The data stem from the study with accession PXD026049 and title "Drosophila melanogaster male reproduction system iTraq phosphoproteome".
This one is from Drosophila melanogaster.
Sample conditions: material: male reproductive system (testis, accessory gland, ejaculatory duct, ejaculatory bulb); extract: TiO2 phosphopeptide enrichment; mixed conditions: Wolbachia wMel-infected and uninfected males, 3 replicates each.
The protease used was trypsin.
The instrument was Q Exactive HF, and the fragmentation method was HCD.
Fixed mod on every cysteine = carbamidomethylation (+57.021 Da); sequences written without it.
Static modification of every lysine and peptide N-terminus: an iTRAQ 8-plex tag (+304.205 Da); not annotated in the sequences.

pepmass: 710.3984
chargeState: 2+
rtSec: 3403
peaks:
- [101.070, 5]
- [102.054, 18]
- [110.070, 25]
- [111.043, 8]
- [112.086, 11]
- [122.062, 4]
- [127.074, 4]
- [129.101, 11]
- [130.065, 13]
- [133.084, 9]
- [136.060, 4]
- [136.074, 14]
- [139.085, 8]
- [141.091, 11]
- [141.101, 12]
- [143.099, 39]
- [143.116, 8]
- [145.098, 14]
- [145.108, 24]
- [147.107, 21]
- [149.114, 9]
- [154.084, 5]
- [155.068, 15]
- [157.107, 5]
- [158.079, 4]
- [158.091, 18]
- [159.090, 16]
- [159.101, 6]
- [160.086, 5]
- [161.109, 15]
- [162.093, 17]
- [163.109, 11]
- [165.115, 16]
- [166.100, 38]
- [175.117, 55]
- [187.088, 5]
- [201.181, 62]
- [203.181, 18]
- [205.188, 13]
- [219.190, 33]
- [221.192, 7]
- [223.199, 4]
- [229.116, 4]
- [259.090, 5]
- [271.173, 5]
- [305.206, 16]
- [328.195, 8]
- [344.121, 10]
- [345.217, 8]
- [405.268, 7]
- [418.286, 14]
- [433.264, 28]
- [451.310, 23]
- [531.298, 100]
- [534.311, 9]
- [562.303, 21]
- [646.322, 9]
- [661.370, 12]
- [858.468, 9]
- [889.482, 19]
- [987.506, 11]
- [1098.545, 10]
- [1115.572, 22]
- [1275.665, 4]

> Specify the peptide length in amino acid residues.
9 residues in total.

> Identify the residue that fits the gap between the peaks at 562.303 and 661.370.
The step is 99.067; valine (V) has residue mass 99.068 and matches it.

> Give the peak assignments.
y1 175.117 | y3 345.217 | y4 531.298 | y5 646.322 | y7 858.468 | y8 987.506 | b1 433.264 | b2 562.303 | b3 661.370 | b5 889.482 | y1-H2O 157.107 | y1-NH3 158.091 | y2-NH3 271.173 | y3-NH3 328.195 | a1 405.268 | a2 534.311 | immonium Q 101.070 | immonium E 102.054 | immonium R-NH3 112.086 | immonium W 159.090 | cleaved tag 305.206

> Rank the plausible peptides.
QEVLDWGLR
ID confidence: 99%

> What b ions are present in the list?
b1, b2, b3 and b5.

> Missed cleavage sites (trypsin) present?
No site was missed.

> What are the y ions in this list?
y1, y3, y4, y5, y7 and y8.

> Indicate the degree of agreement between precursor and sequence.
theoretical_mz=710.3985; error=-0.2 ppm.